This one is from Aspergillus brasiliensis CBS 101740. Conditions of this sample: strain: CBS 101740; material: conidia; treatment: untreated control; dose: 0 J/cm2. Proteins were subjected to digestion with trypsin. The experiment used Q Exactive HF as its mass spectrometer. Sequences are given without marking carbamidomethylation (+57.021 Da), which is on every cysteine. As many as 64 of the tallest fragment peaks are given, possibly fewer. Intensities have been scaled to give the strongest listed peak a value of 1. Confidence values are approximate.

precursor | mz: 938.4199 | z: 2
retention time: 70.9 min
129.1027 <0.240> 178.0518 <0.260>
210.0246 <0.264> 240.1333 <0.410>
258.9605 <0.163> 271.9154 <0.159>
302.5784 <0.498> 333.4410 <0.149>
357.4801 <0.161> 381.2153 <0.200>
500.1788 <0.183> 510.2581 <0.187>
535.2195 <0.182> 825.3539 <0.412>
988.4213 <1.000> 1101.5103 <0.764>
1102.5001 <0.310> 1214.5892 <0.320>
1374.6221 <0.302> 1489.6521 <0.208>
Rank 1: GSIEDCLLYDEAEAYK (confidence 99%)
Calculated monoisotopic mass: 1874.8244 Da; Mass error: +0.4 ppm; Explained intensity: 63%; From protein: Rieske domain-containing protein (ASPBRDRAFT_43625, A0A1L9UKJ0); Precursor neutral mass: 1874.825 Da
Marked peaks:
129.1027 <0.240>(y1-H2O) 178.0518 <0.260>(unassigned)
210.0246 <0.264>(unassigned) 240.1333 <0.410>(b3-H2O)
258.9605 <0.163>(unassigned) 271.9154 <0.159>(unassigned)
302.5784 <0.498>(unassigned) 333.4410 <0.149>(unassigned)
357.4801 <0.161>(unassigned) 381.2153 <0.200>(y3)
500.1788 <0.183>(unassigned) 510.2581 <0.187>(y4)
535.2195 <0.182>(unassigned) 825.3539 <0.412>(y7)
988.4213 <1.000>(y8) 1101.5103 <0.764>(y9)
1102.5001 <0.310>(unassigned) 1214.5892 <0.320>(y10)
1374.6221 <0.302>(y11) 1489.6521 <0.208>(y12)